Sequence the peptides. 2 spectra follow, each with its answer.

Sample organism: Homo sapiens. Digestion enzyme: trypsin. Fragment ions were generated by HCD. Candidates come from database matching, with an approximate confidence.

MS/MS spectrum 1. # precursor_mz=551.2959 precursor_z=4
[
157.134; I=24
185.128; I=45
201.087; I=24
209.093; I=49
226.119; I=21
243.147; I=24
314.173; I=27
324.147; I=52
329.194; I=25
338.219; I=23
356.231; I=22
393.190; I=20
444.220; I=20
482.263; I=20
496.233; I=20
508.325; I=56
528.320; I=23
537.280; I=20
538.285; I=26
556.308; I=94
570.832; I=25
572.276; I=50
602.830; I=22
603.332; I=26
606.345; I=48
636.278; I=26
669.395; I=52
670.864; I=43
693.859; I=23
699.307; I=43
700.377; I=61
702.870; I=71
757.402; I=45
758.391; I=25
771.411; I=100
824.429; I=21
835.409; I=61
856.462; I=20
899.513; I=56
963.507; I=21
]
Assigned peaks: y3 at 393.190, y5 at 636.278, y7 at 835.409, y8 at 963.507, y8++ at 482.263, y10++ at 602.830, y12++ at 702.870, b2 at 243.147, b3 at 356.231, b5 at 556.308, b6 at 669.395, y3-CH4SO at 329.194, y4-CH4SO at 444.220, y6-CH4SO at 700.377, y7-CH4SO at 771.411, y8-CH4SO at 899.513, y9-H2O++ at 537.280, y10-CH4SO++ at 570.832, y12-H2O++ at 693.859, y13-H2O++ at 758.391, b2-NH3 at 226.119, b3-H2O at 338.219, internal LAE at 314.173, y10++ isotope at 603.332
What it could be:
1. NKLAELEEALQKAKQDM(ox)AR (prob. 99%)
Matched intensity: 60%
Protein: Keratin, type II cytoskeletal 5 (KRT5, P13647)
Protein positions: 430-448

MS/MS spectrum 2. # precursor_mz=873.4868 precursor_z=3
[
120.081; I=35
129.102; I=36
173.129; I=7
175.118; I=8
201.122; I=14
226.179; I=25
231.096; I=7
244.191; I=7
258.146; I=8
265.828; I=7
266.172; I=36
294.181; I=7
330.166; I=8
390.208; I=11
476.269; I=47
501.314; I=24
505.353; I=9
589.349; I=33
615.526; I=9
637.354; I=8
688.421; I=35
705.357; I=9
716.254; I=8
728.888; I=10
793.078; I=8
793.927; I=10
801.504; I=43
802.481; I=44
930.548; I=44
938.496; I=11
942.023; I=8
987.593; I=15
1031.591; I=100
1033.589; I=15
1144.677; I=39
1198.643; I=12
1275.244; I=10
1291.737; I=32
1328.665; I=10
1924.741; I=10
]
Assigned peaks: y4 at 476.269, y5 at 589.349, y6 at 688.421, y7 at 801.504, y8 at 930.548, y9 at 1031.591, y10 at 1144.677, y11 at 1291.737, b3 at 390.208, b14++ at 793.927, y1-H2O at 129.102, y2-H2O at 258.146, internal SL-CO at 173.129, internal SL at 201.122, internal TE at 231.096, internal PPV at 294.181, internal SLE at 330.166, immonium F at 120.081
What it could be:
1. FKNPPVNSLSLEFLTELVISLEK selected as M+1 (prob. 85%)
Matched intensity: 63%
Protein: Enoyl-CoA delta isomerase 1, mitochondrial (ECI1, P42126)
Protein positions: 62-84